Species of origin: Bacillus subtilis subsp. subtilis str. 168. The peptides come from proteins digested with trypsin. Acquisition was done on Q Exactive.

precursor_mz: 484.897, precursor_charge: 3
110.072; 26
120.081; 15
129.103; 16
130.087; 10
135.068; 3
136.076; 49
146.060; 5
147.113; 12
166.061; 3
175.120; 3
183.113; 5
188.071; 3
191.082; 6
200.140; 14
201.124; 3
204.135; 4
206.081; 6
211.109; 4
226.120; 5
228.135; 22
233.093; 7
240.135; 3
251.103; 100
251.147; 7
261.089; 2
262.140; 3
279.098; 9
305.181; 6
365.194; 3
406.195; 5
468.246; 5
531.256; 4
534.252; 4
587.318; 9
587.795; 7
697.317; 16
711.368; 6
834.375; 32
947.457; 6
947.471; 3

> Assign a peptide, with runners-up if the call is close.
DYLNIHYQGSDK (very high)

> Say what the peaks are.
y(1) +K at 147.113; y(2) +D at 262.140; y(4) +GS at 406.195; y(5) +Q at 534.252; y(6) +Y at 697.317; y(7) +H at 834.375; y(8) +I at 947.457; y(9)²⁺ +N at 531.256; y(10)²⁺ +L at 587.795; b(2) +DY at 279.098; y(1)-H2O at 129.103; y(1)-NH3 at 130.087; b(2)-H2O at 261.089; a(2) at 251.103; internal LN-CO at 200.140; internal LN at 228.135; internal NIH at 365.194; immonium H at 110.072; immonium Y at 136.076

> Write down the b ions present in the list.
b2.

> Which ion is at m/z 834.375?
For m/z 834.375, the assignment is y(7): the last 7 residues (HYQGSDK), charge 1+.